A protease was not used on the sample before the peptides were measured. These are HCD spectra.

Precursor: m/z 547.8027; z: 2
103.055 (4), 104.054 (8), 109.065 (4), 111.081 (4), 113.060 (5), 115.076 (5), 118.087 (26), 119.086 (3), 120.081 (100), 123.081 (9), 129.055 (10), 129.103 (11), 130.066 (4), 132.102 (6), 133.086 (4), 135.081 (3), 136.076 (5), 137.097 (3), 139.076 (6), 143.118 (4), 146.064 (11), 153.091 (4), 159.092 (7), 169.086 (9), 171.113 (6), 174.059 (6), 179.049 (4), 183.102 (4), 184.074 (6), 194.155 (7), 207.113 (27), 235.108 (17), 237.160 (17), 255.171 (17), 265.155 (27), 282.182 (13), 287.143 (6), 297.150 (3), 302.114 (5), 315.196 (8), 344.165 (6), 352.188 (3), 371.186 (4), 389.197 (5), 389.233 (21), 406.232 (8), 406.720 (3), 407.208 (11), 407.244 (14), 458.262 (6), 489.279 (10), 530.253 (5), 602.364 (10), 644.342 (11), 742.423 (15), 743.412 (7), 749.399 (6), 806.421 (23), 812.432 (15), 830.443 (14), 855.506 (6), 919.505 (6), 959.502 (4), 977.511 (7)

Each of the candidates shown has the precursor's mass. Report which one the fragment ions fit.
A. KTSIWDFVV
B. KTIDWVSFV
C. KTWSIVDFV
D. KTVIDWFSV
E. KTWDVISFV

The peptide is KTIDWVSFV (B).

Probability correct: 0.99
Peaks accounted for:
m/z 120.081: F immonium
m/z 265.155: y2
m/z 118.087: y1
m/z 812.432: b7-H2O
m/z 830.443: b7
m/z 644.342: b5
m/z 407.208: b7-NH3++
m/z 743.412: b6
m/z 159.092: W immonium
m/z 977.511: b8
m/z 458.262: b4
m/z 959.502: b8-H2O
m/z 406.720: b7-H2O++
m/z 352.188: y3